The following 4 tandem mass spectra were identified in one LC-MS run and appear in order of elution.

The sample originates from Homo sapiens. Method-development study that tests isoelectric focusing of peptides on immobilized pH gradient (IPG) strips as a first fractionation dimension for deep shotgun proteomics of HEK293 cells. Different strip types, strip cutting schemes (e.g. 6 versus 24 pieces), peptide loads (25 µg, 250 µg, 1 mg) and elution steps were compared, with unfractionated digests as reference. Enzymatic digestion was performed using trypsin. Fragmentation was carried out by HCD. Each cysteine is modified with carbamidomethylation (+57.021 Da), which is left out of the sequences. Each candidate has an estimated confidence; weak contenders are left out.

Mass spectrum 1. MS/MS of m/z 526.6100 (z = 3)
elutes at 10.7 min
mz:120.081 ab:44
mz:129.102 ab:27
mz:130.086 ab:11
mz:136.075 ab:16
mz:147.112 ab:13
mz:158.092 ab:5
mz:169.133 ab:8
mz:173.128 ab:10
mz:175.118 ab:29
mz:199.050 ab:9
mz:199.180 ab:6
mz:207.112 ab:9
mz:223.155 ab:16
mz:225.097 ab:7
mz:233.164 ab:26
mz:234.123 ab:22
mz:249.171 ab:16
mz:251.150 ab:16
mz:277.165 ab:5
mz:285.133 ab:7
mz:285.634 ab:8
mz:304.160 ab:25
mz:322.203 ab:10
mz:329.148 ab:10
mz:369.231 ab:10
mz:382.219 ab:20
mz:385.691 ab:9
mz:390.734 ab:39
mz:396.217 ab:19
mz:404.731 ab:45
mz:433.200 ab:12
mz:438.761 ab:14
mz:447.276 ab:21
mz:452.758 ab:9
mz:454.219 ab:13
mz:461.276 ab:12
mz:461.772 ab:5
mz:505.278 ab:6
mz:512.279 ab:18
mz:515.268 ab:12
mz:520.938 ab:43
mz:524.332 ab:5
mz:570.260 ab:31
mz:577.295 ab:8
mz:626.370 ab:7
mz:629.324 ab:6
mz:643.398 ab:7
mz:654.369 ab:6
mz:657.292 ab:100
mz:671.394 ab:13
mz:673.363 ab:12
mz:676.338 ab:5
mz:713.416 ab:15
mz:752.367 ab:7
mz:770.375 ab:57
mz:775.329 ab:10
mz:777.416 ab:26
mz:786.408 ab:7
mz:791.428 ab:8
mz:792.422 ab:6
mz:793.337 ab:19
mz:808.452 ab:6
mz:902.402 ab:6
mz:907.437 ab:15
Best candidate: [Carbamyl]-RKPVFHLSHEER
Confidence in the match: probable, 90%
Precursor mass error: -8.9 ppm
Matched peaks:
mz:120.081 ab:44 "immonium F"
mz:129.102 ab:27 "unknown"
mz:130.086 ab:11 "unknown"
mz:136.075 ab:16 "unknown"
mz:147.112 ab:13 "unknown"
mz:158.092 ab:5 "y1-NH3"
mz:169.133 ab:8 "unknown"
mz:173.128 ab:10 "unknown"
mz:175.118 ab:29 "y1"
mz:199.050 ab:9 "unknown"
mz:199.180 ab:6 "unknown"
mz:207.112 ab:9 "unknown"
mz:223.155 ab:16 "int(HL-CO)"
mz:225.097 ab:7 "int(SH)"
mz:233.164 ab:26 "unknown"
mz:234.123 ab:22 "unknown"
mz:249.171 ab:16 "unknown"
mz:251.150 ab:16 "int(HL)"
mz:277.165 ab:5 "unknown"
mz:285.133 ab:7 "int(FH)"
mz:285.634 ab:8 "y4++"
mz:304.160 ab:25 "y2"
mz:322.203 ab:10 "unknown"
mz:329.148 ab:10 "y5++"
mz:369.231 ab:10 "unknown"
mz:382.219 ab:20 "unknown"
mz:385.691 ab:9 "y6++"
mz:390.734 ab:39 "unknown"
mz:396.217 ab:19 "b6-NH3++"
mz:404.731 ab:45 "b6++"
mz:433.200 ab:12 "y3"
mz:438.761 ab:14 "unknown"
mz:447.276 ab:21 "unknown"
mz:452.758 ab:9 "b7-NH3++"
mz:454.219 ab:13 "y7++"
mz:461.276 ab:12 "b7++"
mz:461.772 ab:5 "unknown"
mz:505.278 ab:6 "unknown"
mz:512.279 ab:18 "unknown"
mz:515.268 ab:12 "unknown"
mz:520.938 ab:43 "parent-NH3+++"
mz:524.332 ab:5 "b4"
mz:570.260 ab:31 "y4"
mz:577.295 ab:8 "y9++"
mz:626.370 ab:7 "unknown"
mz:629.324 ab:6 "b10-NH3++"
mz:643.398 ab:7 "a5"
mz:654.369 ab:6 "b5-NH3"
mz:657.292 ab:100 "y5"
mz:671.394 ab:13 "b5"
mz:673.363 ab:12 "unknown"
mz:676.338 ab:5 "unknown"
mz:713.416 ab:15 "unknown"
mz:752.367 ab:7 "y6-H2O"
mz:770.375 ab:57 "y6"
mz:775.329 ab:10 "unknown"
mz:777.416 ab:26 "unknown"
mz:786.408 ab:7 "unknown"
mz:791.428 ab:8 "b6-NH3"
mz:792.422 ab:6 "unknown"
mz:793.337 ab:19 "unknown"
mz:808.452 ab:6 "b6"
mz:902.402 ab:6 "unknown"
mz:907.437 ab:15 "y7"

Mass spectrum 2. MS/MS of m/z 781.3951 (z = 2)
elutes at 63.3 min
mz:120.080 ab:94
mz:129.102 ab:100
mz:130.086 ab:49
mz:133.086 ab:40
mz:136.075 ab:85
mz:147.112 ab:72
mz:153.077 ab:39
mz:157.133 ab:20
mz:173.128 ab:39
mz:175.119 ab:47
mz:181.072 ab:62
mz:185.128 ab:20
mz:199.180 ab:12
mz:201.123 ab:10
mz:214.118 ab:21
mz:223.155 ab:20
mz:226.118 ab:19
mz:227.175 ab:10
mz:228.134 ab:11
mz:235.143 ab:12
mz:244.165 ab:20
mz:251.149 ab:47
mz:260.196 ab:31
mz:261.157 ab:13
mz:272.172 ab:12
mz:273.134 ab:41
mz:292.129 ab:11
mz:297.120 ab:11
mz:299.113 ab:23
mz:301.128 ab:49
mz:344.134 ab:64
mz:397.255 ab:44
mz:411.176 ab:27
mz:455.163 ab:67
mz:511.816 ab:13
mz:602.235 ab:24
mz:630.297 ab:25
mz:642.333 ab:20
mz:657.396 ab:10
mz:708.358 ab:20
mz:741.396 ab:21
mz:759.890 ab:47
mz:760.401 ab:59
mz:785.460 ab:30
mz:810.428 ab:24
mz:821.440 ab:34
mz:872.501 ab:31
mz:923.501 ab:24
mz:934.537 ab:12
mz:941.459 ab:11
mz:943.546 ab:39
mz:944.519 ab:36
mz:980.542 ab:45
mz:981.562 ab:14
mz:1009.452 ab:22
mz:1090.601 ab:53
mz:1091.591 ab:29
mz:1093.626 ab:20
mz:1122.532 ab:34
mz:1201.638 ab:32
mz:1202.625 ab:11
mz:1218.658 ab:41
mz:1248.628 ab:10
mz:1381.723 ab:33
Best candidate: [Carbamyl]-HYQFASGAFLHIK
Confidence in the match: confident, 99%
Precursor mass error: -5.2 ppm
Matched peaks:
mz:120.080 ab:94 "immonium F"
mz:129.102 ab:100 "y1-H2O"
mz:130.086 ab:49 "y1-NH3"
mz:133.086 ab:40 "unknown"
mz:136.075 ab:85 "immonium Y"
mz:147.112 ab:72 "y1"
mz:153.077 ab:39 "a1"
mz:157.133 ab:20 "unknown"
mz:173.128 ab:39 "unknown"
mz:175.119 ab:47 "unknown"
mz:181.072 ab:62 "b1"
mz:185.128 ab:20 "unknown"
mz:199.180 ab:12 "unknown"
mz:201.123 ab:10 "unknown"
mz:214.118 ab:21 "unknown"
mz:223.155 ab:20 "int(LH-CO)"
mz:226.118 ab:19 "unknown"
mz:227.175 ab:10 "unknown"
mz:228.134 ab:11 "unknown"
mz:235.143 ab:12 "unknown"
mz:244.165 ab:20 "unknown"
mz:251.149 ab:47 "int(LH)"
mz:260.196 ab:31 "y2"
mz:261.157 ab:13 "int(FL)"
mz:272.172 ab:12 "unknown"
mz:273.134 ab:41 "unknown"
mz:292.129 ab:11 "int(YQ)"
mz:297.120 ab:11 "unknown"
mz:299.113 ab:23 "unknown"
mz:301.128 ab:49 "unknown"
mz:344.134 ab:64 "b2"
mz:397.255 ab:44 "y3"
mz:411.176 ab:27 "unknown"
mz:455.163 ab:67 "b3-NH3"
mz:511.816 ab:13 "unknown"
mz:602.235 ab:24 "b4-NH3"
mz:630.297 ab:25 "unknown"
mz:642.333 ab:20 "unknown"
mz:657.396 ab:10 "unknown"
mz:708.358 ab:20 "unknown"
mz:741.396 ab:21 "unknown"
mz:759.890 ab:47 "unknown"
mz:760.401 ab:59 "unknown"
mz:785.460 ab:30 "y7"
mz:810.428 ab:24 "unknown"
mz:821.440 ab:34 "unknown"
mz:872.501 ab:31 "y8"
mz:923.501 ab:24 "unknown"
mz:934.537 ab:12 "unknown"
mz:941.459 ab:11 "unknown"
mz:943.546 ab:39 "unknown"
mz:944.519 ab:36 "unknown"
mz:980.542 ab:45 "unknown"
mz:981.562 ab:14 "unknown"
mz:1009.452 ab:22 "unknown"
mz:1090.601 ab:53 "y10"
mz:1091.591 ab:29 "unknown"
mz:1093.626 ab:20 "unknown"
mz:1122.532 ab:34 "unknown"
mz:1201.638 ab:32 "y11-NH3"
mz:1202.625 ab:11 "unknown"
mz:1218.658 ab:41 "y11"
mz:1248.628 ab:10 "unknown"
mz:1381.723 ab:33 "y12"

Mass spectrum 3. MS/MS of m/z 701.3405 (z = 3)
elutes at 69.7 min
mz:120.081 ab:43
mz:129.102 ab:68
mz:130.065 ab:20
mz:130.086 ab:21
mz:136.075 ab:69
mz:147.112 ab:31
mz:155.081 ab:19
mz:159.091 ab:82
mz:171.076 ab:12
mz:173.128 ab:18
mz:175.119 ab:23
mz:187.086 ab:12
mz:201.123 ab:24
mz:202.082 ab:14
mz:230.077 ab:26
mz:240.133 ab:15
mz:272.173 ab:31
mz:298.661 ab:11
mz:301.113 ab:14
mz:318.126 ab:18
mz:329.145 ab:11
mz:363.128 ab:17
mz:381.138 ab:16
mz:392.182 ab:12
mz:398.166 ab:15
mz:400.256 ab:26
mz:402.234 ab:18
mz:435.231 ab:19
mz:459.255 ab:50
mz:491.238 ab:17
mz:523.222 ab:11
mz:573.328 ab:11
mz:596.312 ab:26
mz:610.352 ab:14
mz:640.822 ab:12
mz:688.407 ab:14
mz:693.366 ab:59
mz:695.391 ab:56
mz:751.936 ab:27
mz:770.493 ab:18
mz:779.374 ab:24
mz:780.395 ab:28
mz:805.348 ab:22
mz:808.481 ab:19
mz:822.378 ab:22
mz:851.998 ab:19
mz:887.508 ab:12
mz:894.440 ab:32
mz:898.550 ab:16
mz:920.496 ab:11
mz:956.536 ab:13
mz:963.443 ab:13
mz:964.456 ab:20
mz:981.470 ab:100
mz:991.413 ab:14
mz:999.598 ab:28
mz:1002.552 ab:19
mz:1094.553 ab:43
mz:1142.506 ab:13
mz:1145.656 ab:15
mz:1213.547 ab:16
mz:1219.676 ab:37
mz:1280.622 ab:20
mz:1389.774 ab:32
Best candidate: [Carbamyl]-KQDLYMWLSNSPHGPSAK
Confidence in the match: confident, 99%
Precursor mass error: -2.6 ppm
Matched peaks:
mz:120.081 ab:43 "unknown"
mz:129.102 ab:68 "y1-H2O"
mz:130.065 ab:20 "unknown"
mz:130.086 ab:21 "y1-NH3"
mz:136.075 ab:69 "immonium Y"
mz:147.112 ab:31 "y1"
mz:155.081 ab:19 "int(GP)"
mz:159.091 ab:82 "immonium W"
mz:171.076 ab:12 "unknown"
mz:173.128 ab:18 "unknown"
mz:175.119 ab:23 "unknown"
mz:187.086 ab:12 "unknown"
mz:201.123 ab:24 "y2-NH3"
mz:202.082 ab:14 "int(SN)"
mz:230.077 ab:26 "unknown"
mz:240.133 ab:15 "unknown"
mz:272.173 ab:31 "a2"
mz:298.661 ab:11 "y6++"
mz:301.113 ab:14 "unknown"
mz:318.126 ab:18 "int(MW)"
mz:329.145 ab:11 "unknown"
mz:363.128 ab:17 "unknown"
mz:381.138 ab:16 "unknown"
mz:392.182 ab:12 "int(DLY)"
mz:398.166 ab:15 "b3-NH3"
mz:400.256 ab:26 "unknown"
mz:402.234 ab:18 "y4"
mz:435.231 ab:19 "unknown"
mz:459.255 ab:50 "y5"
mz:491.238 ab:17 "y10++"
mz:523.222 ab:11 "int(DLYM)"
mz:573.328 ab:11 "unknown"
mz:596.312 ab:26 "y6"
mz:610.352 ab:14 "unknown"
mz:640.822 ab:12 "y12++"
mz:688.407 ab:14 "unknown"
mz:693.366 ab:59 "y7"
mz:695.391 ab:56 "unknown"
mz:751.936 ab:27 "unknown"
mz:770.493 ab:18 "unknown"
mz:779.374 ab:24 "unknown"
mz:780.395 ab:28 "y8"
mz:805.348 ab:22 "b6-NH3"
mz:808.481 ab:19 "unknown"
mz:822.378 ab:22 "b6"
mz:851.998 ab:19 "unknown"
mz:887.508 ab:12 "unknown"
mz:894.440 ab:32 "y9"
mz:898.550 ab:16 "unknown"
mz:920.496 ab:11 "unknown"
mz:956.536 ab:13 "unknown"
mz:963.443 ab:13 "unknown"
mz:964.456 ab:20 "unknown"
mz:981.470 ab:100 "y10"
mz:991.413 ab:14 "unknown"
mz:999.598 ab:28 "unknown"
mz:1002.552 ab:19 "unknown"
mz:1094.553 ab:43 "y11"
mz:1142.506 ab:13 "unknown"
mz:1145.656 ab:15 "unknown"
mz:1213.547 ab:16 "unknown"
mz:1219.676 ab:37 "unknown"
mz:1280.622 ab:20 "y12"
mz:1389.774 ab:32 "unknown"

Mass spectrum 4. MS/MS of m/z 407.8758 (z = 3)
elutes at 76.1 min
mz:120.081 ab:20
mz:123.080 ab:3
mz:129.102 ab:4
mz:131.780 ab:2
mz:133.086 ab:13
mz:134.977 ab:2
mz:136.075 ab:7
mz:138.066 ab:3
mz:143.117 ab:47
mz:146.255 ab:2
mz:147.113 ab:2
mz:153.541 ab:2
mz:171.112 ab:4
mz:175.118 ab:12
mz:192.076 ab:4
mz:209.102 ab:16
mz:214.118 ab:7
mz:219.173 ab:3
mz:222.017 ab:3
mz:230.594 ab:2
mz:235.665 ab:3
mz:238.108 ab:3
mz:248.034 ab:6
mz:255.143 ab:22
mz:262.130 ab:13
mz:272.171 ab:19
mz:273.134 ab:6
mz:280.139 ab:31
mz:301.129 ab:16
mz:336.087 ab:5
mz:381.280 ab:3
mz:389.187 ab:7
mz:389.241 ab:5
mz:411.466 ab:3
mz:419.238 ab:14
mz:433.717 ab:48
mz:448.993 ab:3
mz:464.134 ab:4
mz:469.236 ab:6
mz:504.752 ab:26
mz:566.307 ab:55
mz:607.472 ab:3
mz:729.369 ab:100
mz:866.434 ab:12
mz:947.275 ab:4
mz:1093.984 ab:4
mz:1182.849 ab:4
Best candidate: [Carbamyl]-GLAAHYFFPR
Confidence in the match: confident, 99%
Precursor mass error: -2.9 ppm
Matched peaks:
mz:120.081 ab:20 "immonium F"
mz:123.080 ab:3 "unknown"
mz:129.102 ab:4 "unknown"
mz:131.780 ab:2 "unknown"
mz:133.086 ab:13 "unknown"
mz:134.977 ab:2 "unknown"
mz:136.075 ab:7 "immonium Y"
mz:138.066 ab:3 "unknown"
mz:143.117 ab:47 "unknown"
mz:146.255 ab:2 "unknown"
mz:147.113 ab:2 "unknown"
mz:153.541 ab:2 "unknown"
mz:171.112 ab:4 "unknown"
mz:175.118 ab:12 "y1"
mz:192.076 ab:4 "unknown"
mz:209.102 ab:16 "int(AH)"
mz:214.118 ab:7 "b2"
mz:219.173 ab:3 "unknown"
mz:222.017 ab:3 "unknown"
mz:230.594 ab:2 "unknown"
mz:235.665 ab:3 "unknown"
mz:238.108 ab:3 "unknown"
mz:248.034 ab:6 "unknown"
mz:255.143 ab:22 "y2-NH3"
mz:262.130 ab:13 "unknown"
mz:272.171 ab:19 "y2"
mz:273.134 ab:6 "int(HY-CO)"
mz:280.139 ab:31 "int(AAH)"
mz:301.129 ab:16 "int(HY)"
mz:336.087 ab:5 "unknown"
mz:381.280 ab:3 "unknown"
mz:389.187 ab:7 "unknown"
mz:389.241 ab:5 "unknown"
mz:411.466 ab:3 "unknown"
mz:419.238 ab:14 "y3"
mz:433.717 ab:48 "y6++"
mz:448.993 ab:3 "unknown"
mz:464.134 ab:4 "unknown"
mz:469.236 ab:6 "y7++"
mz:504.752 ab:26 "y8++"
mz:566.307 ab:55 "y4"
mz:607.472 ab:3 "unknown"
mz:729.369 ab:100 "y5"
mz:866.434 ab:12 "y6"
mz:947.275 ab:4 "unknown"
mz:1093.984 ab:4 "unknown"
mz:1182.849 ab:4 "unknown"